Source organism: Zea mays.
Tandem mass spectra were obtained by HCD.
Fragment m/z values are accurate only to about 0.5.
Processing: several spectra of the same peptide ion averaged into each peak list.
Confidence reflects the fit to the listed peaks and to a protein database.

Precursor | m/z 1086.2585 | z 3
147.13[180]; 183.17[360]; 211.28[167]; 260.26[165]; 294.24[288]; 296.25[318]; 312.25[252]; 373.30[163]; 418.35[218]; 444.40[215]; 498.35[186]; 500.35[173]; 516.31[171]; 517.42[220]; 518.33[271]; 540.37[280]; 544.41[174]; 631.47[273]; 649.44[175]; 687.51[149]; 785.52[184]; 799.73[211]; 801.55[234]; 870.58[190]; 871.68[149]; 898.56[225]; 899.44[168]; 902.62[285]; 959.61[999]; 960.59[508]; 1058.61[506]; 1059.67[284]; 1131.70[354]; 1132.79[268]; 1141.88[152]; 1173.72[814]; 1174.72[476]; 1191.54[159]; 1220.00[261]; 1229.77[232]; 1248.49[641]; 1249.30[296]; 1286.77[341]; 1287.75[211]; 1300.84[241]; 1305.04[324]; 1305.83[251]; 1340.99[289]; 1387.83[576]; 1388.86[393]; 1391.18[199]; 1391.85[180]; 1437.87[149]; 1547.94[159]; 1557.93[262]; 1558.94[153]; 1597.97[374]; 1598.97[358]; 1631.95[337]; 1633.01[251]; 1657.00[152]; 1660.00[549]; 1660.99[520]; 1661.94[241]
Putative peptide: LSLYTALGGVRPSAC[+57.0215]LPITIDVGTNNEALLK
Confidence in the match: firm, 99%
Molecular formula: C144H242N38O45S; Explained intensity: 65%; Cleavages seen: 19 of 30; Residues the ladder does not order: L1-Y4, T5-A6, P12-L16, P17-I18, N26-E27
Assigned peaks: 147.13 y1 | 183.17 b2-H2O | 260.26 y2 | 296.25 b3-H2O | 373.30 y3 | 444.40 y4 | 631.47 b6-H2O | 649.44 b6 | 687.51 y6 | 799.73 y15²⁺ | 801.55 y7 | 902.62 y8 | 959.61 y9 | 960.59 y9 13C | 1058.61 y10 | 1059.67 y10 13C | 1131.70 b11 | 1132.79 b11 13C | 1141.88 y21²⁺ | 1173.72 y11 | 1174.72 y11 13C | 1191.54 y22²⁺ | 1220.00 y23²⁺ or b24-H2O²⁺ | 1248.49 y24²⁺ | 1286.77 y12 | 1287.75 y12 13C | 1305.04 y25²⁺ | 1387.83 y13 | 1388.86 y13 13C | 1391.18 y27²⁺ | 1597.97 y15 | 1598.97 y15 13C | 1660.00 b16 | 1660.99 b16 13C